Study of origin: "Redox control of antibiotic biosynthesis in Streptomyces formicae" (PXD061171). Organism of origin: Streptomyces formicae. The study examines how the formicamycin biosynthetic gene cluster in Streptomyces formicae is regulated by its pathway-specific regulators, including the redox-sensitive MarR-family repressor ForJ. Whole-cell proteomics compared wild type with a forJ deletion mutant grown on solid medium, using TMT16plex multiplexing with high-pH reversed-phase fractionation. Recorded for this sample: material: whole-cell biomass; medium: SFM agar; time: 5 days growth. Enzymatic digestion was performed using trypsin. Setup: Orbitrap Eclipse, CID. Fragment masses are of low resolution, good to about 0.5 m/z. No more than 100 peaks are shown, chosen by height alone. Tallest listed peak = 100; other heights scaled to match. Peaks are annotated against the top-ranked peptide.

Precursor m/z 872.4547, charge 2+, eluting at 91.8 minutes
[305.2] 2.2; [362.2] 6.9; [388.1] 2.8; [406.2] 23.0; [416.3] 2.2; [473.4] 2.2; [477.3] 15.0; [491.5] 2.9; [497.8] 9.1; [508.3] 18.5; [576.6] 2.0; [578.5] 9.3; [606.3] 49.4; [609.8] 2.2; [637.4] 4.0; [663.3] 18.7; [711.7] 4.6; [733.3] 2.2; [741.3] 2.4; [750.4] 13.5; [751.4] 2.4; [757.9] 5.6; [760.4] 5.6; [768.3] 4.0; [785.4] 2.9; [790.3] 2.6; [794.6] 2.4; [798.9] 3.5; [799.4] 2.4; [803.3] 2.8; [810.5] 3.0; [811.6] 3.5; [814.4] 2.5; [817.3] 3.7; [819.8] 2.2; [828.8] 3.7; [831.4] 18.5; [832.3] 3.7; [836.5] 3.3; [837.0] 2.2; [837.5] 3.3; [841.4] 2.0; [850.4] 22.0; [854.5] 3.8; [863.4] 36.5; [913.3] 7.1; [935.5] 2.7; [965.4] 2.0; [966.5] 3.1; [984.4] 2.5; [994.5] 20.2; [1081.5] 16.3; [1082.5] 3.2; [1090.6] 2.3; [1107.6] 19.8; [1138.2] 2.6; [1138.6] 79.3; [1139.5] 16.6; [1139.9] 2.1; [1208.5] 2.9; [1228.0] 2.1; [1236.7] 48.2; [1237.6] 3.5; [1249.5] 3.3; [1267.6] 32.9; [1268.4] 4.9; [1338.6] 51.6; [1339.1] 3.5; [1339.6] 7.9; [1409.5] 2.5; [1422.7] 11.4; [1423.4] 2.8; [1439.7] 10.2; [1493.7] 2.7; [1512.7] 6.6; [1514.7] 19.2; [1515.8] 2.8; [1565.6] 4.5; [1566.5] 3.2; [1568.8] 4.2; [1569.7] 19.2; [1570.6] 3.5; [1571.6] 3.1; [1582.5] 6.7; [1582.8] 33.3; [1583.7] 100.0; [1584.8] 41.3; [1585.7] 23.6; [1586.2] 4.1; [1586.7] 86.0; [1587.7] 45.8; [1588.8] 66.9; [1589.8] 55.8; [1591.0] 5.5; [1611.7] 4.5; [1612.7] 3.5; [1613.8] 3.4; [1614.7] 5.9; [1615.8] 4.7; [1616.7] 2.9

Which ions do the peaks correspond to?
b1 406.2 | b2 477.3 | y3 508.3 | a3 578.5 | b3 606.3 | y4 637.4 | b4 663.3 | y5-17 733.3 | y5 750.4 | y5 iso1 751.4 | b5 760.4 | b6 831.4 | b6 iso1 832.3 | precursor-18^2 863.4 | y6 913.3 | y7 984.4 | b7 994.5 | y8 1081.5 | y8 iso1 1082.5 | b8 1107.6 | y9 1138.6 | y9 iso1 1139.5 | b9 1236.7 | b9 iso1 1237.6 | y10-18 1249.5 | y10 1267.6 | y10 iso1 1268.4 | y11 1338.6 | b10 1422.7 | b11 1569.7 | b11 iso1 1570.6

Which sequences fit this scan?
[TMTpro]-TAEGPAYLEWFR - 99%

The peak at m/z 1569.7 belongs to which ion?
m/z: 1569.7 | Ion: b11 | Description: the first 11 residues (TAEGPAYLEWF), charge 1+

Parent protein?
NG,NG-dimethylarginine dimethylaminohydrolase 1 (KY5_4570, A0A291QDC9), residues 104 to 115.